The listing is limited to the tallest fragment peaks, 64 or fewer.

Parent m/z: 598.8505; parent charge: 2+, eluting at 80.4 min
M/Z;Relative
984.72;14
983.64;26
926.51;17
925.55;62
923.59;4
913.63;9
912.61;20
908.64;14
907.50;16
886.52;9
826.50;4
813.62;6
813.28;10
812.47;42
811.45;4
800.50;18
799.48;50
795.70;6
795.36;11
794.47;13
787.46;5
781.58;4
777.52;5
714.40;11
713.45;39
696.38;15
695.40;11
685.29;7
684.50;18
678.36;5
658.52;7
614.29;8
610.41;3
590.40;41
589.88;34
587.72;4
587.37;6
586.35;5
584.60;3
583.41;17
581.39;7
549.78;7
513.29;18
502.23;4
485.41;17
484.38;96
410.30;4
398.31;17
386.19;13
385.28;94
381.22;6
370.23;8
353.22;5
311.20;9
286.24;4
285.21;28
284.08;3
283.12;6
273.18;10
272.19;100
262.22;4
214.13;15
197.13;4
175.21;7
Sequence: VNALDTVVIPR (very strong)
Mods: none
Precursor mass error: -5.0 ppm
Intensity explained: 81%
Backbone bonds with an ion: 9 of 10
Species: Prymnesium parvum
Precursor neutral mass: 1195.686 Da
Fragment assignments:
y1	175.21
b2-NH3	197.13
b2	214.13
y2	272.19
b3	285.21
a4	370.23
b4-NH3	381.22
y3	385.28
y3 13C	386.19
b4	398.31
y4	484.38
y4 13C	485.41
b5	513.29
y5	583.41
y5 13C	584.60
a6	586.35
p-H2O^2	589.88
b6	614.29
y6	684.50
b7-H2O	695.40
b7-NH3	696.38
b7	713.45
b7 13C	714.40
y7-H2O	781.58
b8-H2O	794.47
y7	799.48
y7 13C	800.50
b8	812.47
b8 13C	813.28
b9-H2O	907.50
y8	912.61
y8 13C	913.63
b9	925.55
b9 13C	926.51
y9	983.64
y9 13C	984.72

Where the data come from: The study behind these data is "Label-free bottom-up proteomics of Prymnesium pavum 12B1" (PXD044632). Source organism: Prymnesium parvum. Experimental condition: strain: 12B1; material: lyophilized cell pellet; extract: tryptic peptides (urea/SDS lysate). Proteins were proteolysed with trypsin. The instrument was Orbitrap Fusion, and the fragmentation method was CID. Low-resolution MS/MS; allow 0.5 m/z on fragment masses.